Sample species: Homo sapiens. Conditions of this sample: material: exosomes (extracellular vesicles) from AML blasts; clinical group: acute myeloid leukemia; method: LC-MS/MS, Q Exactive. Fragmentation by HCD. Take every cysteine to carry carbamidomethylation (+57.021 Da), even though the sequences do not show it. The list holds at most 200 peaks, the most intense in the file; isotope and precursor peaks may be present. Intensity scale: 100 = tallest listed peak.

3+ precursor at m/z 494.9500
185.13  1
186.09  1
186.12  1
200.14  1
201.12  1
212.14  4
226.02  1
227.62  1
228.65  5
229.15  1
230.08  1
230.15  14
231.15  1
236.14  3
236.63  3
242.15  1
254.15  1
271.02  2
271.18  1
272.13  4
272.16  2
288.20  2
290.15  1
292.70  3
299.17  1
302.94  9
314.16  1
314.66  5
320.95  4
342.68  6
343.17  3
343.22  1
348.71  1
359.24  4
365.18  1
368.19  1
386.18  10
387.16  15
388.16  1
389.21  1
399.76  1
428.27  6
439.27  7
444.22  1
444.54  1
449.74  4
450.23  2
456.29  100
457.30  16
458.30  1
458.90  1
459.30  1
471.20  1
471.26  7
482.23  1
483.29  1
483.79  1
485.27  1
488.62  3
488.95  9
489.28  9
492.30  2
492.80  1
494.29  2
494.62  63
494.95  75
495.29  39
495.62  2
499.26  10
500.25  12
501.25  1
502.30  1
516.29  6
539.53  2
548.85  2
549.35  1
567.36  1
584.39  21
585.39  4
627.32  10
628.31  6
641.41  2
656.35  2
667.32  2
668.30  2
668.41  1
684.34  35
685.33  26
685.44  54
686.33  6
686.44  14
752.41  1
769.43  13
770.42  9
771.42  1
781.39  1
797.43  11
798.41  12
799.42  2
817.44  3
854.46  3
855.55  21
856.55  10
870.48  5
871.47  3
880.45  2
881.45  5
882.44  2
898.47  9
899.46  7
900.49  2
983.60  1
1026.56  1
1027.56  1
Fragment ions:
288.20 → y(2)
359.24 → y(3)
456.29 → y(4)
228.65 → y(4)++
584.39 → y(5)
292.70 → y(5)++
685.44 → y(6)
343.22 → y(6)++
399.76 → y(7)++
855.55 → y(8)
428.27 → y(8)++
983.60 → y(9)
492.30 → y(9)++
548.85 → y(10)++
272.13 → b(2)
387.16 → b(3)
500.25 → b(4)
628.31 → b(5)
314.66 → b(5)++
685.33 → b(6)
343.17 → b(6)++
798.41 → b(7)
899.46 → b(8)
450.23 → b(8)++
271.18 → y(2)-NH3
439.27 → y(4)-NH3
567.36 → y(5)-NH3
668.41 → y(6)-NH3
483.29 → y(9)-H2O++
483.79 → y(9)-NH3++
482.23 → b(4)-H2O
667.32 → b(6)-H2O
668.30 → b(6)-NH3
781.39 → b(7)-NH3
881.45 → b(8)-H2O
882.44 → b(8)-NH3
770.42 → a(7)
488.95 → prec-H2O+++
489.28 → prec-NH3+++
494.95 → prec+++
185.13 → internal AI
186.09 → internal QG
212.14 → internal TK-H2O
230.15 → internal TK
242.15 → internal IQ
254.15 → internal GIT-H2O
272.16 → internal GIT
299.17 → internal IQG
229.15 → y(4)++ iso1
231.15 → internal TK iso1
388.16 → b(3) iso1
457.30 → y(4) iso1
458.30 → y(4) iso2
492.80 → y(9)++ iso1
495.29 → prec+++ iso1
495.62 → prec+++ iso2
501.25 → b(4) iso1
549.35 → y(10)++ iso1
585.39 → y(5) iso1
686.33 → b(6) iso1
686.44 → y(6) iso1
771.42 → a(7) iso1
799.42 → b(7) iso1
856.55 → y(8) iso1
Leading candidate: RDN[Deamidated]IQGITKPAIR
Posterior probability: 0.90
Not ruled out: RDNIQGITKPAIR selected as M+1 (confidence 0.05)
Deamidation and a 13C precursor both add about 1 Da.
Backbone bonds with an ion: 10 of 12 | Organism: Homo sapiens | Measured neutral mass: 1481.828 Da | Order not shown by the fragments: R1-D2, I12-R13